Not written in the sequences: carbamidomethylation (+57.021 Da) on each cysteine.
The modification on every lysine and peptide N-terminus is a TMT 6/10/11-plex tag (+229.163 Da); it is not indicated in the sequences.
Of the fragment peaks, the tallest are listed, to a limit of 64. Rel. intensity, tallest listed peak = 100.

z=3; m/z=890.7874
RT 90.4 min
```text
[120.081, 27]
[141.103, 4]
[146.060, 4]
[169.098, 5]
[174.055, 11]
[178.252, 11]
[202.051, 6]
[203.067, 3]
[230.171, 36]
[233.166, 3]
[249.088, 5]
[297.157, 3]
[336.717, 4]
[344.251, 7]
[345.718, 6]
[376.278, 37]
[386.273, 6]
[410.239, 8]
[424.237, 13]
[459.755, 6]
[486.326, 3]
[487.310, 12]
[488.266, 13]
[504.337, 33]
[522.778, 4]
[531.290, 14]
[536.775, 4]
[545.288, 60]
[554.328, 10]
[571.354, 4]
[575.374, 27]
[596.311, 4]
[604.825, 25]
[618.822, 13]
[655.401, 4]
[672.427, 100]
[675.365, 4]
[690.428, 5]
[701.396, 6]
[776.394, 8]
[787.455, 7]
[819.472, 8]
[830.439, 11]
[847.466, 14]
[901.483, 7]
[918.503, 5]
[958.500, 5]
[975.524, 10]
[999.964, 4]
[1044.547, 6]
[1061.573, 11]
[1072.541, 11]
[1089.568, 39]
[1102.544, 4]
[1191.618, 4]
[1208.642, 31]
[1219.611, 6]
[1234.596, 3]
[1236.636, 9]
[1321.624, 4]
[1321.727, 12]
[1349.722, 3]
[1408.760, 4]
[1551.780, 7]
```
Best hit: RGQFEAGNFLSDW(+31.99)NDPAQK (90%)
Modifications: dioxidation on W13
Precursor mass error: +6.1 ppm
Protein match: Hydrogenase (NiFe) small subunit HydA (Dhaf_2743, B8FWF7)
Protein's organism: Desulfitobacterium hafniense
Observed mass: 2669.340 Da
Residues whose order the peaks leave open: G2-Q3, F4-E5, W13-N14
What each peak is:
```text
[120.081, 27] immonium F
[141.103, 4] int PA-CO
[146.060, 4] ?
[169.098, 5] int PA
[174.055, 11] ?
[178.252, 11] ?
[202.051, 6] ?
[203.067, 3] int SD
[230.171, 36] intact tag
[233.166, 3] ?
[249.088, 5] ?
[297.157, 3] int PAQ
[336.717, 4] y4(2+)
[344.251, 7] ?
[345.718, 6] ?
[376.278, 37] y1
[386.273, 6] b1
[410.239, 8] ?
[424.237, 13] b5(2+)
[459.755, 6] b6(2+)
[486.326, 3] y2-H2O
[487.310, 12] y2-NH3
[488.266, 13] b7(2+)
[504.337, 33] y2
[522.778, 4] ?
[531.290, 14] ?
[536.775, 4] b8-NH3(2+)
[545.288, 60] b8(2+)
[554.328, 10] b3-NH3
[571.354, 4] b3
[575.374, 27] y3
[596.311, 4] ?
[604.825, 25] ?
[618.822, 13] b9(2+)
[655.401, 4] y4-NH3
[672.427, 100] y4
[675.365, 4] b10(2+)
[690.428, 5] ?
[701.396, 6] b4-NH3
[776.394, 8] b12(2+)
[787.455, 7] y5
[819.472, 8] a5
[830.439, 11] b5-NH3
[847.466, 14] b5
[901.483, 7] ?
[918.503, 5] b6
[958.500, 5] b7-NH3
[975.524, 10] b7
[999.964, 4] b15(2+)
[1044.547, 6] ?
[1061.573, 11] a8
[1072.541, 11] b8-NH3
[1089.568, 39] b8
[1102.544, 4] y7-NH3
[1191.618, 4] ?
[1208.642, 31] a9
[1219.611, 6] b9-NH3
[1234.596, 3] y8
[1236.636, 9] b9
[1321.624, 4] y9
[1321.727, 12] a10
[1349.722, 3] b10
[1408.760, 4] ?
[1551.780, 7] b12
```

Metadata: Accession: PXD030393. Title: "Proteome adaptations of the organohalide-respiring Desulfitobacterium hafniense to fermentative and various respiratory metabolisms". The sample was prepared from Desulfitobacterium hafniense DCB-2. Digestion was done with trypsin. Note that the data were acquired on Orbitrap Fusion Lumos with HCD fragmentation.